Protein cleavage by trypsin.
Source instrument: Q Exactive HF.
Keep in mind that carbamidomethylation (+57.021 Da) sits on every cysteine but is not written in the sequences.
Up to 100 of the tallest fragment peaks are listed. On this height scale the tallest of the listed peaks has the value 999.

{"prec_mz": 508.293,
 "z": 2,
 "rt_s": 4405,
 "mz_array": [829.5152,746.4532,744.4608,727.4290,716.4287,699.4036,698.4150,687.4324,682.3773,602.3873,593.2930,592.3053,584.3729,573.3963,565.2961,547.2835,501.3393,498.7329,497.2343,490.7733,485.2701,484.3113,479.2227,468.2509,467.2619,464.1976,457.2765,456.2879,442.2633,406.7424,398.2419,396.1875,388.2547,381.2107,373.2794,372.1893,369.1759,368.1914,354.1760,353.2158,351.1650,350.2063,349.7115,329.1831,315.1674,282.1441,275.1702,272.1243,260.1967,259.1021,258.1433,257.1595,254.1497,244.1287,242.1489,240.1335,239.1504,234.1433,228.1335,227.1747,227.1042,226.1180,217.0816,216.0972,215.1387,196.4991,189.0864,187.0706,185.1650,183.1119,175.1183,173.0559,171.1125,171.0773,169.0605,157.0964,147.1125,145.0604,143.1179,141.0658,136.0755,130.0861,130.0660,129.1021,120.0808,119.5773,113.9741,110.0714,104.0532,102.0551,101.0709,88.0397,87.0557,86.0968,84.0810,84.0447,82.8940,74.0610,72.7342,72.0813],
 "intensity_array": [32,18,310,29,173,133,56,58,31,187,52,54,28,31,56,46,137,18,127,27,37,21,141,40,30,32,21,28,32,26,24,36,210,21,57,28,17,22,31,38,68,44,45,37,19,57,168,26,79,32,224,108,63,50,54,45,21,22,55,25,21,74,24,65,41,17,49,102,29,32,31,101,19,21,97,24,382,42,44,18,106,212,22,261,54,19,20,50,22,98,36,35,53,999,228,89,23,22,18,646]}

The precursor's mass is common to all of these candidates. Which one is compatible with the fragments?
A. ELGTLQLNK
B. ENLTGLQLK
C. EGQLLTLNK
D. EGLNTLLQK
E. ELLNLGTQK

Final answer: D, EGLNTLLQK. Per candidate, the matched b and y ions number 2 for A, 4 for B, 3 for C, 8 for D and 2 for E.

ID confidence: very high, 99%
Peak annotations:
immonium T 74.0610
immonium E-H2O 84.0447
immonium K-NH3 84.0810
immonium L/I 86.0968
immonium N 87.0557
immonium Q 101.0709
a1 102.0551
y1-H2O 129.1021
y1-NH3 130.0861
internal GL-CO 143.1179
y1 147.1125
b2-H2O 169.0605
internal GL 171.1125
b2 187.0706
internal TL 215.1387
internal NT 216.0972
internal LL 227.1747
internal LN 228.1335
internal LQ 242.1489
y2-H2O 257.1595
y2-NH3 258.1433
y2 275.1702
b3-H2O 282.1441
internal LNT 329.1831
y6-H2O^2 349.7115
y6-NH3^2 350.2063
y3 388.2547
b4-H2O 396.1875
y7-NH3^2 406.7424
internal LNTL 442.2633
y4-NH3 484.3113
b5-H2O 497.2343
y4 501.3393
y5-H2O 584.3729
y5 602.3873
y6-H2O 698.4150
y6-NH3 699.4036
y6 716.4287
y7 829.5152